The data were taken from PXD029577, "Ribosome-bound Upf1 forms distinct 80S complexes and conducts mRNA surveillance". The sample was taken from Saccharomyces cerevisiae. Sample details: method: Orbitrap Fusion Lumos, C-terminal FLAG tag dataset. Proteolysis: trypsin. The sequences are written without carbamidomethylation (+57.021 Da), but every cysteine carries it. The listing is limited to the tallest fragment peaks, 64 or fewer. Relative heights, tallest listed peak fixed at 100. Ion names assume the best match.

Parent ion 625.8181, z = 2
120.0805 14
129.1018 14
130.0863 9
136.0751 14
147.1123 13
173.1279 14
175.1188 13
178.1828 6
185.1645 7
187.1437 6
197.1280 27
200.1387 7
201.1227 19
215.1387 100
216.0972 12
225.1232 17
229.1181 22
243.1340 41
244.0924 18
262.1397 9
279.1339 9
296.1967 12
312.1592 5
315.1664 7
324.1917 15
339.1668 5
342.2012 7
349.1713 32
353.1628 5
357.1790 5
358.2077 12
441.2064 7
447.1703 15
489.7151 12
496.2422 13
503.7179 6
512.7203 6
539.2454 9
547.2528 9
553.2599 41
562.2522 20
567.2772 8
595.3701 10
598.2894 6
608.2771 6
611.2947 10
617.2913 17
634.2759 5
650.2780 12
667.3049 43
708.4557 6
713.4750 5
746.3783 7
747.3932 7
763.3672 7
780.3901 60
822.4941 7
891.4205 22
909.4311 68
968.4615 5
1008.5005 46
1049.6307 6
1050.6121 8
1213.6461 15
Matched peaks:
immonium F 120.0805
y1-H2O 129.1018
y1-NH3 130.0863
y1 147.1123
a2 215.1387
b2-H2O 225.1232
int(VE) 229.1181
b2 243.1340
y2 262.1397
b3-H2O 324.1917
int(ELN-H2O) 339.1668
b3 342.2012
y3 349.1713
int(ELN) 357.1790
y4 496.2422
y5 553.2599
y6-NH3 650.2780
y6 667.3049
y7-NH3 763.3672
y7 780.3901
y8-H2O 891.4205
y8 909.4311
y9 1008.5005
Best candidate: ELVELNGFSDK
Confidence: near certain, 99%
Not ruled out: none found
Chemical formula: C55H87N13O20; Theoretical neutral mass: 1249.6190 Da; Matched intensity: 60%; Protein: Protein arginine N-methyltransferase 1 (HMT1, P38074); Position in protein: 98-108; Measured neutral mass: 1249.622 Da
Likely also present: SINLNLHLVAR [z=2] - y1 175.1188, b2 201.1227, b3 315.1664, y5 595.3701, y6 708.4557, y7 822.4941